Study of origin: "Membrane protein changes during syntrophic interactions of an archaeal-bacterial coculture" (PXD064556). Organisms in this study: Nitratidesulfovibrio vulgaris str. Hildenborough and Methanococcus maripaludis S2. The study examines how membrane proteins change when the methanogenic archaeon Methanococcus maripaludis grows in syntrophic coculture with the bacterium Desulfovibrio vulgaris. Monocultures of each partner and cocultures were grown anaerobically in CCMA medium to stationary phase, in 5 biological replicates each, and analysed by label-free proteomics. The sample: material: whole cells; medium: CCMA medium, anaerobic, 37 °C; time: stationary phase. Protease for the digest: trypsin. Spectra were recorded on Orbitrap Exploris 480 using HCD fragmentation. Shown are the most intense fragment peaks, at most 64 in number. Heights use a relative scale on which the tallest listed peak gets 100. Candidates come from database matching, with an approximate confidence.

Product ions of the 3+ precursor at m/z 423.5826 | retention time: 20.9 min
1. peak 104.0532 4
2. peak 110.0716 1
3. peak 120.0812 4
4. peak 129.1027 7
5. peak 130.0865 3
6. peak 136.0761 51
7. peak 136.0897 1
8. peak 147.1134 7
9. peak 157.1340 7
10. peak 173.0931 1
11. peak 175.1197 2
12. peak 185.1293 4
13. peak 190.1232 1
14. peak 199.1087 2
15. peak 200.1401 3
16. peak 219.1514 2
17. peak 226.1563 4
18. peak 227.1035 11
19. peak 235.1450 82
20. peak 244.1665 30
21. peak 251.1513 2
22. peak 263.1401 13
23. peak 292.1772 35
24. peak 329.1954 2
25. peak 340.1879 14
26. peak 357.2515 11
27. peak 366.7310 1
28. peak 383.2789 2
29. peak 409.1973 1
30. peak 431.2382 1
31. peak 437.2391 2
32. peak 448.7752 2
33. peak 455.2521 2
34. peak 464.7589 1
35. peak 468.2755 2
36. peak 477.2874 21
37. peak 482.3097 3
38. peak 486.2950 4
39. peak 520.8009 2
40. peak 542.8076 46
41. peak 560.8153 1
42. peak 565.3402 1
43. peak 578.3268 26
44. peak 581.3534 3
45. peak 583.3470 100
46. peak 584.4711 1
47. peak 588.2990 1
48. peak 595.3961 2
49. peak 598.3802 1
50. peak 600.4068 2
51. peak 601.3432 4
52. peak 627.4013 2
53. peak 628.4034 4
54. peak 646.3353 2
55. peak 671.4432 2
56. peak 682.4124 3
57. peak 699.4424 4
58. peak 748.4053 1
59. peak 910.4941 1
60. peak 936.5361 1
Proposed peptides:
1. LAMGANIIRPGR (confidence 99%)
PTMs: none
Molecular formula: C54H97N19O14S
Calculated monoisotopic mass: 1267.7183 Da
Explained intensity: 22%
Backbone bonds with an ion: 7 of 11
Protein: Lipoprotein, putative (DVU_2496, Q728V6)
Protein positions: 51-62
Stretches of unproven order: A5-I7, I8-R9, P10-G11
Peak identities:
- 542.8076: y10 2+
- 578.3268: y11 2+
- 477.2874: y9 2+
- 157.1340: a2
- 185.1293: b2
- 104.0532: immonium M
- 581.3534: y5-NH3
- 383.2789: int. IIR
- 448.7752: y8 2+
- 175.1197: y1
- 329.1954: y3
- 936.5361: y9-NH3
- 598.3802: y5
Apparently also in the isolation window: YVPELPK, charge 2, m/z 423.24; its peaks: y1 147.1134, y2 244.1665, b2 263.1401, y3 357.2515, y4 486.2950, y5 583.3470, y6 682.4124